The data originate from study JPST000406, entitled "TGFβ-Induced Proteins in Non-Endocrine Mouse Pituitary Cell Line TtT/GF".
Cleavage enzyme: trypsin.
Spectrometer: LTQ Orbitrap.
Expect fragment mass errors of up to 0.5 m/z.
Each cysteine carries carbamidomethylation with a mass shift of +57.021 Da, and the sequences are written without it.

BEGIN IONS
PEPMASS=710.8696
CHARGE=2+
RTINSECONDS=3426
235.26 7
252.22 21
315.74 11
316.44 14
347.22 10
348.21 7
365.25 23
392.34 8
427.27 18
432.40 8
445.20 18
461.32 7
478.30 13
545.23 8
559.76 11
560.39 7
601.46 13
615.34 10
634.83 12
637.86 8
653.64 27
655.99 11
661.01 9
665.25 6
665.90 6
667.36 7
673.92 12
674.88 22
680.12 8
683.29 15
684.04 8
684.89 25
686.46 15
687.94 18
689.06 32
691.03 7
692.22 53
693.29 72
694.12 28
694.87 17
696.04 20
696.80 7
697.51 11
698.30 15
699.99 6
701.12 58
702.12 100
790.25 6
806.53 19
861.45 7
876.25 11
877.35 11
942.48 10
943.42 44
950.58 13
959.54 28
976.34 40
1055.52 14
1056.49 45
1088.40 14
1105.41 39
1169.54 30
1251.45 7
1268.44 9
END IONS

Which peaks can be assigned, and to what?
445.20 = y3 | 560.39 = y4 | 806.53 = y6 | 943.42 = y7 | 1056.49 = y8 | 1169.54 = y9 | 252.22 = b2 | 365.25 = b3 | 478.30 = b4 | 615.34 = b5 | 861.45 = b7 | 976.34 = b8 | 1105.41 = b9 | 1268.44 = b10 | 634.83 = b10(2+) | 427.27 = y3-H2O | 235.26 = b2-NH3 | 347.22 = b3-H2O | 461.32 = b4-NH3 | 959.54 = b8-NH3 | 1088.40 = b9-NH3 | 1251.45 = b10-NH3 | 702.12 = parent-H2O(2+)

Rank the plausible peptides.
NHLLHVFDEYK(+6)
Est. probability: 99%

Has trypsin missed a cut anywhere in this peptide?
Zero missed sites.

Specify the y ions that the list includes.
y3, y4, y6, y7, y8 and y9.

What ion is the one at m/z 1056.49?
The peak at m/z 1056.49 belongs to y8, i.e. the last 8 residues (LHVFDEYK), charge 1+.